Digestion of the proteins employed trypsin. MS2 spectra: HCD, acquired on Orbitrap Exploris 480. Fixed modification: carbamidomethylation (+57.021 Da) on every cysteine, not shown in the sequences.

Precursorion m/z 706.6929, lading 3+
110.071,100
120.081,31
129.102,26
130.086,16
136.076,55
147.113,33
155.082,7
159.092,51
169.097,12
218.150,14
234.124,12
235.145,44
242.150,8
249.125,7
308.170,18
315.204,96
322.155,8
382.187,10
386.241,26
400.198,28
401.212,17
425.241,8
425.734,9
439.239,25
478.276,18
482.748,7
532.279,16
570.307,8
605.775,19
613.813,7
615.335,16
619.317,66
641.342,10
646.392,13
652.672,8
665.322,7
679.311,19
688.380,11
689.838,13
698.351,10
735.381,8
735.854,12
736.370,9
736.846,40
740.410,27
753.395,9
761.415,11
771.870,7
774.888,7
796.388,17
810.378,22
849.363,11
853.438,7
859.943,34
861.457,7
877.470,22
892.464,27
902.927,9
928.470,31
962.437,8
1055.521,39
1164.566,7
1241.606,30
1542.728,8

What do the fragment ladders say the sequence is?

Neutral precursor mass: 2117.057 Da, from m/z 706.6929 at charge 3+.

Start at 19.018 (water plus a proton) and follow the y series from the C-terminus:
y1 147.113: +128.095 = K
y2 218.150: +71.037 = A
y3 315.204: +97.054 = P
y4 386.241: +71.037 = A
y6 646.392: +260.151 = a gap that may be F + L/I (this step gives no order)
y7 761.415: +115.023 = D
y8 892.464: +131.049 = M
y9 1055.521: +163.057 = Y
y10 1241.606: +186.085 = W
End of the y ladder to MH+: 876.46 = residues not identified by this step

b ladder as read from the N-terminus, with a proton (1.007) as the base:
b? 400.198: +399.191 = residues not identified by this step
b? 570.307: +170.109 = a gap that may be A + V, or G + L/I (this step gives no order)
b? 641.342: +71.035 = A
b? 740.410: +99.068 = V
b? 877.470: +137.060 = H

Sequence with mass gaps: {399.191}{170.109}AVHWYMD{260.151}APAK.

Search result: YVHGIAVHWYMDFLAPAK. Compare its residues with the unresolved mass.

- YVH: calculated 399.191, observed 399.191
- GI: calculated 170.106, observed 170.109
- FL: calculated 260.152, observed 260.151
Whole peptide: calculated 2117.056 Da, measured 2117.057.

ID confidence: 0.99
Marked peaks: immonium H at 110.07, y3 at 315.20, y16^3+ at 619.32, immonium Y at 136.08, immonium W at 159.09, a2 at 235.15, b12^2+ at 736.85, y9 at 1055.52, y15^2+ at 859.94, y1 at 147.11, immonium F at 120.08, y16^2+ at 928.47, y10 at 1241.61, b3 at 400.20, b7 at 740.41, y8 at 892.46, y4 at 386.24, y1-H2O at 129.10, b8^2+ at 439.24, b8 at 877.47, b13^2+ at 810.38, internal-HGI at 308.17, b9^2+ at 532.28, y1-NH3 at 130.09, y2 at 218.15, y11^2+ at 689.84, y6 at 646.39, internal-AP at 169.10, y7 at 761.42, b3-H2O at 382.19, b6 at 641.34, b5 at 570.31, internal-GIA at 242.15, b10^2+ at 613.81, y13^2+ at 774.89